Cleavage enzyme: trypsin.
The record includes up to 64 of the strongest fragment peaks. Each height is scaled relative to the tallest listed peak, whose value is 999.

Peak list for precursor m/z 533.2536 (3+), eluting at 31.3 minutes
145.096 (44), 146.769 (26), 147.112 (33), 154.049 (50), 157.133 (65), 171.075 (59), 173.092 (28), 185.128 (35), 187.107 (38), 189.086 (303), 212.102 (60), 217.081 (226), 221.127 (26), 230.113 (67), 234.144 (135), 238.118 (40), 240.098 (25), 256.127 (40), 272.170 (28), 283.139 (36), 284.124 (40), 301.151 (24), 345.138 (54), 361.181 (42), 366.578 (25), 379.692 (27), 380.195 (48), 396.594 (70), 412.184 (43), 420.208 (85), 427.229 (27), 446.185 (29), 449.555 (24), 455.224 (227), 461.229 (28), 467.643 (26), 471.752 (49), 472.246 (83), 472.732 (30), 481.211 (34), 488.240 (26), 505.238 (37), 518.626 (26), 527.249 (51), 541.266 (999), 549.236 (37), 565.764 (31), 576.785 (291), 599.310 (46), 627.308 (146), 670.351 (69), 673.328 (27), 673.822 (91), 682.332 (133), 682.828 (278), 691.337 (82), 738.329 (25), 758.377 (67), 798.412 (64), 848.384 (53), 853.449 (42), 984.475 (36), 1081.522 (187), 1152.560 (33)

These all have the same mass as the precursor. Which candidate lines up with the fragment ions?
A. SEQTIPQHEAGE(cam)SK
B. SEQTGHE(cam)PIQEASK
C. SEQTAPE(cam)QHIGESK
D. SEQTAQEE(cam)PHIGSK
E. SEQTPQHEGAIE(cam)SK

C

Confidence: high, 90%
Ion assignments:
147.112 → y1
173.092 → y3-H2O^2
189.086 → a2
212.102 → internal QT-H2O
217.081 → b2
230.113 → internal QT
234.144 → y2
256.127 → internal PE(cam)-CO
283.139 → internal QTA-H2O
284.124 → internal PE(cam)
301.151 → internal QTA
345.138 → b3
412.184 → internal PE(cam)Q
420.208 → y4
446.185 → b4
461.229 → y12^3
527.249 → precursor-H2O^3
541.266 → y9^2
549.236 → internal PE(cam)QH
576.785 → y10^2
627.308 → y11^2
670.351 → y6
682.332 → y12-H2O^2
682.828 → y12-NH3^2
691.337 → y12^2
798.412 → y7
984.475 → y8
1081.522 → y9
1152.560 → y10